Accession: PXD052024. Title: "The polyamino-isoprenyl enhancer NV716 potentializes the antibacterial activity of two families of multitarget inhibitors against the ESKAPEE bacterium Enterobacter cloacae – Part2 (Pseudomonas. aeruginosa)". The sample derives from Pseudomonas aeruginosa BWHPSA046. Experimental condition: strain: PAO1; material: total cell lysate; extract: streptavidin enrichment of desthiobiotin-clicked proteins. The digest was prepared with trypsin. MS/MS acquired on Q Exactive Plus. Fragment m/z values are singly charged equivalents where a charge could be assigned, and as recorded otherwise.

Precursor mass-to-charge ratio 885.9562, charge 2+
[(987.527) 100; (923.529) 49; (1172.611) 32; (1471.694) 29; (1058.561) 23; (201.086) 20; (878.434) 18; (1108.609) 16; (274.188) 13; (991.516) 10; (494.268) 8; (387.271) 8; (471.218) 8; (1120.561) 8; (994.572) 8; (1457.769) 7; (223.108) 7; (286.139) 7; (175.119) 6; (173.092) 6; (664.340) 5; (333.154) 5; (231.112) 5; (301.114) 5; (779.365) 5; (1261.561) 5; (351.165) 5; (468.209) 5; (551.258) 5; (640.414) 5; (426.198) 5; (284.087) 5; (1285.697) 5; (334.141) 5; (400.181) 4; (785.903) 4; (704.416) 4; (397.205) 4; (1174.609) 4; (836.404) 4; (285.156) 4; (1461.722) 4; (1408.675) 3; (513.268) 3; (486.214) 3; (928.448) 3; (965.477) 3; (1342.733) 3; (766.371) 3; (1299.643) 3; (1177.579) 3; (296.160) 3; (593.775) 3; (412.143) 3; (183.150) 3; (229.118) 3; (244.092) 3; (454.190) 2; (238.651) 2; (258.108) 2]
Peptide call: EALN(deam)GLNAPADM(ox)GLIVR
Est. probability: 0.98
Modifications: deamidation on N4 and oxidation on M12; Elemental formula: C75H127N21O26S; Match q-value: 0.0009; Measured neutral mass: 1769.898 Da; Residues whose order the peaks leave open: E1-A2, L3-N4, P9-D11, M12-L14
Peak identities: 173.09 [a2], 175.12 [y1], 201.09 [b2], 229.12 [internal LN(deam)], 274.19 [y2], 285.16 [internal GLN], 286.14 [internal LN(deam)G], 296.16 [b3-18], 387.27 [y3], 400.18 [internal N(deam)GLN], 468.21 [b5-18], 486.21 [b5], 494.27 [y9^2], 640.41 [y6-64], 704.42 [y6], 766.37 [b8-18], 785.90 [y15^2], 923.53 [y9-64], 987.53 [y9], 994.57 [y10-64], 1058.56 [y10], 1108.61 [y11-64], 1172.61 [y11], 1285.70 [y12], 1342.73 [y13]